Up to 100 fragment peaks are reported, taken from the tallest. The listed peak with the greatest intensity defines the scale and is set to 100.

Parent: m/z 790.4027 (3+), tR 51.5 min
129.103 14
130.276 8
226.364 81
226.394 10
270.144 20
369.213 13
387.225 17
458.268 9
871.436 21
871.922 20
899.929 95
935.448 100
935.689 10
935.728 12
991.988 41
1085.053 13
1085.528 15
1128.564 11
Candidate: ISSVLAGGSCRAPSTYGGGLSVSSR, 60%; else something unlisted, 40%
Precursor neutral mass: 2368.186 Da
Peaks accounted for: 935.448 (y20^2), 899.929 (y19^2), 991.988 (y21^2), 270.144 (b3-H2O), 387.225 (b4), 1085.528 (b12-NH3), 369.213 (b4-H2O), 1085.053 (y23^2), 1128.564 (y24^2)

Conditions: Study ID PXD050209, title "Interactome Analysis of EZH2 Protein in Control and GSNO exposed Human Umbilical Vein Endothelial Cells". The biological source of the sample is Homo sapiens. The study asks how S-nitrosylation of EZH2 changes its protein interaction partners in endothelial cells. EZH2 was immunoprecipitated from human umbilical vein endothelial cells, either untreated or exposed to the nitric oxide donor GSNO, and co-purified proteins were identified by LC-MS/MS. The sample: strain: HUVEC; material: endothelial cell lysate; extract: EZH2 immunoprecipitate. The proteins underwent trypsin digestion. MS2 spectra: HCD, acquired on Orbitrap Exploris 240.